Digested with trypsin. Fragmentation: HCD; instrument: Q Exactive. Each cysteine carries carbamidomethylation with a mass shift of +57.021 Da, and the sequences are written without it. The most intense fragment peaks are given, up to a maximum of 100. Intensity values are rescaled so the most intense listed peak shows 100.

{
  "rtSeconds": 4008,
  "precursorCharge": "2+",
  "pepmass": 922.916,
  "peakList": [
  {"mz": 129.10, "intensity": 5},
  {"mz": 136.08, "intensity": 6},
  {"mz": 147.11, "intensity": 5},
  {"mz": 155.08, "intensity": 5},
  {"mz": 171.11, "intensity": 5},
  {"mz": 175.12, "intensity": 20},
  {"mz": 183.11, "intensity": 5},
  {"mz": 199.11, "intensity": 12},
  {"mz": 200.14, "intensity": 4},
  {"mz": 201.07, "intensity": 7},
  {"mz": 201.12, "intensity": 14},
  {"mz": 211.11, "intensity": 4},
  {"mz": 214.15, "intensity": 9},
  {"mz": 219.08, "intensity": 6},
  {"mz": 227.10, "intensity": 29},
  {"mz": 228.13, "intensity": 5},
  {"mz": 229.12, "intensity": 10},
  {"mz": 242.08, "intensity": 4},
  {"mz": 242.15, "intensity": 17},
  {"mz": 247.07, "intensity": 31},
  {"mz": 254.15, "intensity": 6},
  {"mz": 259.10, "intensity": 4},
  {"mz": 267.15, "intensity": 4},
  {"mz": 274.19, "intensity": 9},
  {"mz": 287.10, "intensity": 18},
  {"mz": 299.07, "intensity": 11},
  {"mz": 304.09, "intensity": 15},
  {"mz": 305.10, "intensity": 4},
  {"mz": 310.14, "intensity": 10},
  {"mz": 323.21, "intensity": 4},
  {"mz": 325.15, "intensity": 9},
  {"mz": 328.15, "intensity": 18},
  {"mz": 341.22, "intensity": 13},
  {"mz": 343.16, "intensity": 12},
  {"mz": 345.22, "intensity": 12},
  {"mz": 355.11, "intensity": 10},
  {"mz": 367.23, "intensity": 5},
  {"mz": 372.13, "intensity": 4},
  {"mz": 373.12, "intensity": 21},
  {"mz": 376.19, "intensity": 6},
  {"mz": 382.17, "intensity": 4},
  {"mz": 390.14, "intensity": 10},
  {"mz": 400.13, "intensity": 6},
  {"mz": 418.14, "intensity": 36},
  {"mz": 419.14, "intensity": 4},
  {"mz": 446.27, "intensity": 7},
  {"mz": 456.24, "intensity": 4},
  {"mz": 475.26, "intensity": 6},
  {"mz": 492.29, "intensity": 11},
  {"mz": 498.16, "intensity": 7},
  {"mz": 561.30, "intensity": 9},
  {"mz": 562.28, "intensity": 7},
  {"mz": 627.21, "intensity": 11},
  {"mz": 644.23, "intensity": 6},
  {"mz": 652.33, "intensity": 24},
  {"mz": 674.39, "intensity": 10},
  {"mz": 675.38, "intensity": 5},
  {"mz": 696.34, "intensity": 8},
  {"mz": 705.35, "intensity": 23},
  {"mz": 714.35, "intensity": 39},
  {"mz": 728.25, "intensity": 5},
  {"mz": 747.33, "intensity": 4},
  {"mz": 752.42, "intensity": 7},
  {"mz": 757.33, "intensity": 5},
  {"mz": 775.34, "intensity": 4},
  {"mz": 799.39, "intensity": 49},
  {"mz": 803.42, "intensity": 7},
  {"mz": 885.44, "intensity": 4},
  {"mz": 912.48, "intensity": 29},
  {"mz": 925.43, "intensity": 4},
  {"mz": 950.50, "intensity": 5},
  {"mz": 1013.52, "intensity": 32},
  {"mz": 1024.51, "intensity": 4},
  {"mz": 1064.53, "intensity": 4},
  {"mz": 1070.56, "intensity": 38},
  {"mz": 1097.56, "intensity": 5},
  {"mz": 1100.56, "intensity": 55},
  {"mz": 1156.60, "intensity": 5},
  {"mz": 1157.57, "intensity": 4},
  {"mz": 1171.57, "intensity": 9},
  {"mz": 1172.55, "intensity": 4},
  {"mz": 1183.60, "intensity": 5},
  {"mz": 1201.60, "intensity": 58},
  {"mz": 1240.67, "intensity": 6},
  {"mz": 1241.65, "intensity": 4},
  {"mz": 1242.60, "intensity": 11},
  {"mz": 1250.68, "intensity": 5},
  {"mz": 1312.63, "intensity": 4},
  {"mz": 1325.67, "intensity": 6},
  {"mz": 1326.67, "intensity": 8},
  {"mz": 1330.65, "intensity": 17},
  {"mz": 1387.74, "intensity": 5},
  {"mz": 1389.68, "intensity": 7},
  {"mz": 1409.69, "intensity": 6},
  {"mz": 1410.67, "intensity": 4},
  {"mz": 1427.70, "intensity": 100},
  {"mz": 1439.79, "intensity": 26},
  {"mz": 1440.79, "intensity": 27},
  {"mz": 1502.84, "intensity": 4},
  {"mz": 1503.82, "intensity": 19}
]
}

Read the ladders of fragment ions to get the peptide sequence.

Precursor (2+) at m/z 922.916: neutral mass 1843.817 Da.

y ladder (C-terminus first), start = water + proton (19.018):
y1 175.12: +156.10 = R
y2 274.19: +99.07 = V
y3 345.22: +71.03 = A
y4 492.29: +147.07 = F
y5 652.33: +160.04 = C(+57.02)
y6 799.39: +147.06 = F
y7 912.48: +113.09 = L/I
y8 1013.52: +101.04 = T
y9 1100.56: +87.04 = S
y10 1201.60: +101.04 = T
y11 1330.65: +129.05 = E
y12 1427.70: +97.05 = P
MH+ exceeds the last y ion by 417.12, corresponding to a stretch of undetermined residues

b series (read from the N-terminus; start 1.007, a proton):
b2 247.07: +246.06 = tentatively D + M, order unknown
b3 304.09: +57.02 = G
b4 418.14: +114.05 = N
b6 644.23: +226.09 = tentatively E + P, order unknown

Sequence with mass gaps: [246.06]GNPETSTLFCFAVR. L is written for L/I.

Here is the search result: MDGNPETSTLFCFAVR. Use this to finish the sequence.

The gap of 246.06 is MD, calculated 246.067.
The whole peptide comes to 1843.823 Da, against 1843.817 measured.

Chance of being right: 99%
Peak annotations:
internal-AV: 171.11
y1: 175.12
internal-PE-CO: 199.11
a2: 219.08
internal-PE: 227.10
b2: 247.07
y2: 274.19
internal-DGN: 287.10
b3: 304.09
internal-PET-H2O: 310.14
internal-PET: 328.15
y3: 345.22
a4: 390.14
b4-H2O: 400.13
b4: 418.14
y4-NH3: 475.26
y4: 492.29
b6-NH3: 627.21
b6: 644.23
y5: 652.33
y12-H2O^2: 705.35
y12^2: 714.35
b7-NH3: 728.25
y6: 799.39
y7: 912.48
y8: 1013.52
y9: 1100.56
y10-H2O: 1183.60
y10: 1201.60
y11-H2O: 1312.63
y11: 1330.65
y12-H2O: 1409.69
y12-NH3: 1410.67
y12: 1427.70